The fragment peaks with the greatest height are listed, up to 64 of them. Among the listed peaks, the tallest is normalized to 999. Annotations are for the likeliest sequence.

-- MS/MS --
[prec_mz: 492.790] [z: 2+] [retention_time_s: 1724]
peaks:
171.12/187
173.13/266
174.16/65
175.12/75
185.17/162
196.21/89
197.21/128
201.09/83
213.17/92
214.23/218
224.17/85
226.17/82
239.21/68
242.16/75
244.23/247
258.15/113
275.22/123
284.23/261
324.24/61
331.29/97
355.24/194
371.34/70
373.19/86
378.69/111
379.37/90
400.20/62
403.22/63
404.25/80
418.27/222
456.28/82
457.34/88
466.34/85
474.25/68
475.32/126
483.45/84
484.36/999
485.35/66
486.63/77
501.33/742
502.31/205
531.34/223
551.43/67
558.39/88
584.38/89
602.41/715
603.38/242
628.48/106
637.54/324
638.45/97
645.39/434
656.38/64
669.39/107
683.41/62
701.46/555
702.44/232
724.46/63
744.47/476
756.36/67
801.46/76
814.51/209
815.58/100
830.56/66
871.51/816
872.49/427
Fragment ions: 275.22 -> y2, 404.25 -> y3, 501.33 -> y4, 602.41 -> y5, 701.46 -> y6, 814.51 -> y7, 871.51 -> y8, 171.12 -> b2, 284.23 -> b3, 258.15 -> y2-17, 242.16 -> y4-18^2, 584.38 -> y5-18, 683.41 -> y6-18, 466.34 -> b5-18, 502.31 -> y4 13C, 603.38 -> y5 13C, 702.44 -> y6 13C, 815.58 -> y7 13C, 872.49 -> y8 13C
Proposed sequence: IGLVTPEQK
Reliability: confident
Molecular formula: C44H77N11O14
Calculated monoisotopic mass: 983.5651 Da
Explained intensity: 45%
Stretches of unproven order: Q8-K9

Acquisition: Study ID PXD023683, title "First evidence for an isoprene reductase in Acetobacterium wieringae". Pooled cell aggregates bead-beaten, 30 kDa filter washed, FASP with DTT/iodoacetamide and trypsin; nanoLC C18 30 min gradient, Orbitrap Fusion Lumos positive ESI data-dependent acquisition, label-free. The sample: organism: enrichment culture (Acetobacterium wieringae and Comamonas sp.); material: cells; medium: H2/bicarbonate minimal medium; treatment: no isoprene; time: 10 days. Proteolysis: trypsin. Fragmentation by HCD; spectra measured on Orbitrap Fusion Lumos. Fragment tolerance: 0.5 m/z.